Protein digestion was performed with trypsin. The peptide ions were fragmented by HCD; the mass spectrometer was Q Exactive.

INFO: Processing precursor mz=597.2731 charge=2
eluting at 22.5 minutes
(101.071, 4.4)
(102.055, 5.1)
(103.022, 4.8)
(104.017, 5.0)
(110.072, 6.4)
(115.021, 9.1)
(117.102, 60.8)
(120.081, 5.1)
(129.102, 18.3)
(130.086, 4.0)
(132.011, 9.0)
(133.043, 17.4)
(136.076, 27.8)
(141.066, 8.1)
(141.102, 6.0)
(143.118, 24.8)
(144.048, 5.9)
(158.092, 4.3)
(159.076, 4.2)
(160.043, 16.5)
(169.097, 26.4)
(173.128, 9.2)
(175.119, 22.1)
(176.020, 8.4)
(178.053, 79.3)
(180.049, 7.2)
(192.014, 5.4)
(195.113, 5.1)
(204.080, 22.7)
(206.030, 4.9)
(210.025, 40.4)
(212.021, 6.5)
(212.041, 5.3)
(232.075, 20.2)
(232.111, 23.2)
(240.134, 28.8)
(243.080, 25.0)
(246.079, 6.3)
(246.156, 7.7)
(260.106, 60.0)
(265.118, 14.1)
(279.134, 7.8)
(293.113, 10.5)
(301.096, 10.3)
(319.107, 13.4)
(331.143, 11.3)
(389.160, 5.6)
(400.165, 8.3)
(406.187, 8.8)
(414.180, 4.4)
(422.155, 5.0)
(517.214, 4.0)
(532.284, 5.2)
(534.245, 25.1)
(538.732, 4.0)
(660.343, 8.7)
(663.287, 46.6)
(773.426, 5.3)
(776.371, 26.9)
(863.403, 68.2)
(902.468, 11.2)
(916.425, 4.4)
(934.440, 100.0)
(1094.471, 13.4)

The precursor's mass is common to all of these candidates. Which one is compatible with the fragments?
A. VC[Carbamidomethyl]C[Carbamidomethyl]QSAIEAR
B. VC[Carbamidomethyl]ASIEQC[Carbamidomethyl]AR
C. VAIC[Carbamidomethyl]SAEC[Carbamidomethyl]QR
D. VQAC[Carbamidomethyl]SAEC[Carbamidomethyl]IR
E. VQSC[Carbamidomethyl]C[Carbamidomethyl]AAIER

Option B.

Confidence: near certain
Fragment assignments:
- 101.071: imm(Q)
- 102.055: imm(E)
- 133.043: imm(C(cam))
- 141.066: int. AS-H2O
- 158.092: y1-NH3
- 159.076: int. AS
- 175.119: y1
- 204.080: int. C[Carbamidomethyl]A-CO
- 232.075: int. C[Carbamidomethyl]A
- 232.111: a2
- 246.156: y2
- 260.106: b2
- 301.096: int. C[Carbamidomethyl]AS-H2O
- 319.107: int. C[Carbamidomethyl]AS
- 331.143: b3
- 389.160: y3-NH3
- 400.165: b4-H2O
- 406.187: y3
- 517.214: y4-NH3
- 534.245: y4
- 538.732: y9-H2O²⁺
- 663.287: y5
- 776.371: y6
- 863.403: y7
- 916.425: y8-H2O
- 934.440: y8
- 1094.471: y9
Looks chimeric with: YEELQQTAGR, charge 2, m/z 597.79; its peaks: b2 293.113, b3 422.155, y5 532.284, y6 660.343, y7 773.426, y8 902.468